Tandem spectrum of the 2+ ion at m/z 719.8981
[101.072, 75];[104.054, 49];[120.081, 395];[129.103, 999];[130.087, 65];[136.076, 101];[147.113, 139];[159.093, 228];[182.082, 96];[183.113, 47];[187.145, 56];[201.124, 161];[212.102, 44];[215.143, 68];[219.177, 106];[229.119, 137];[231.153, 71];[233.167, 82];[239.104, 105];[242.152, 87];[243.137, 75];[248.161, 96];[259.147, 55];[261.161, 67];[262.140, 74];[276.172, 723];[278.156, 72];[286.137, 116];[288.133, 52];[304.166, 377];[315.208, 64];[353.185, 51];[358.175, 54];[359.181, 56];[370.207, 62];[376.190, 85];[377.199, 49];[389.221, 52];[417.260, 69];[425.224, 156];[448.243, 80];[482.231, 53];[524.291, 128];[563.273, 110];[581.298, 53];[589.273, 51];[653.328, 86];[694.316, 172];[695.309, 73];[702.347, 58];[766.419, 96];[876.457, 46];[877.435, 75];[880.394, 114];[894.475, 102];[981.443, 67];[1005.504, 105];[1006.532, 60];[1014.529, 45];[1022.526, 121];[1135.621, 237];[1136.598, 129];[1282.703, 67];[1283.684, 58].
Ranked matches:
1. (+57.02)-VFLQQLEVFMK - 80%
Measured neutral mass: 1437.782 Da
Annotation: 101.072 -> Imm-Q; 104.054 -> Imm-M; 120.081 -> Imm-F; 129.103 -> a1; 130.087 -> y1-NH3; 147.113 -> y1; 201.124 -> int. EV-CO; 229.119 -> int. EV; 233.167 -> int. FL-CO; 242.152 -> int. LQ; 261.161 -> int. FL; 276.172 -> a2; 278.156 -> y2; 304.166 -> b2; 358.175 -> int. EVF-H2O; 370.207 -> int. LQQ; 376.190 -> int. EVF; 389.221 -> int. FLQ; 425.224 -> y3; 524.291 -> y4; 653.328 -> y5; 766.419 -> y6; 876.457 -> y7-H2O; 877.435 -> y7-NH3; 894.475 -> y7; 1005.504 -> y8-NH3; 1022.526 -> y8; 1135.621 -> y9; 1282.703 -> y10

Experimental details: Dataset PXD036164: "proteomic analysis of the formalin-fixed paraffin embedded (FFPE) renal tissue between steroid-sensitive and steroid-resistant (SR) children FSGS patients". Sample source (organism): Homo sapiens. Sample conditions: material: kidney biopsy, formalin-fixed paraffin-embedded; clinical group: focal segmental glomerulosclerosis (children). Proteolysis was carried out with trypsin. Recorded with HCD fragmentation (instrument: Q Exactive HF).